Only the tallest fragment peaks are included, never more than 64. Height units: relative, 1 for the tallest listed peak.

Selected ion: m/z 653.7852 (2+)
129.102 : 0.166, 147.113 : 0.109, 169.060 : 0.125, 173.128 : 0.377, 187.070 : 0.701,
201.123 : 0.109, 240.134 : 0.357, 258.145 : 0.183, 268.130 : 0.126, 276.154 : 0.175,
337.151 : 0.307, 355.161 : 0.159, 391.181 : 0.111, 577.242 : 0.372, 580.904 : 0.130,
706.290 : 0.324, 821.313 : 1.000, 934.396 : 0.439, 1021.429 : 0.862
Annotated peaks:
| m/z | ion |
|---|---|
| 147.113 | y_1+ |
| 276.154 | y_2+ |
| 391.181 | y_3+ |
| 577.242 | y_5+ |
| 706.290 | y_6+ |
| 821.313 | y_7+ |
| 934.396 | y_8+ |
| 1021.429 | y_9+ |
| 187.070 | b_2+ |
| 129.102 | y_1-H2O+ |
| 169.060 | b_2-H2O+ |
| 268.130 | b_3-H2O+ |
| 355.161 | b_4-H2O+ |
| 258.145 | a_3+ |
| 173.128 | int(SL-CO) |
| 201.123 | int(SL) |
Call: EGVSLDEGEDEK [99%]
Modifications: none | Formula: C52H83N13O26 | Precursor error: -1.0 ppm | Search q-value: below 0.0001 | From protein: Heat shock protein 90C (HSP90C, Q66T67) | Location: 606-617 | Protein's organism: Chlamydomonas reinhardtii | Residues the ladder does not order: E1-G2, G8-E9

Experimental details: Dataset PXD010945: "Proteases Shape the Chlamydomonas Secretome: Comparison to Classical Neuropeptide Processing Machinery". The origin of the sample is Chlamydomonas reinhardtii. The sample: material: soluble secretome of mating gametes; extract: SDS-PAGE gel slice, tryptic digest. enzyme=trypsin. Data acquired on Orbitrap Fusion.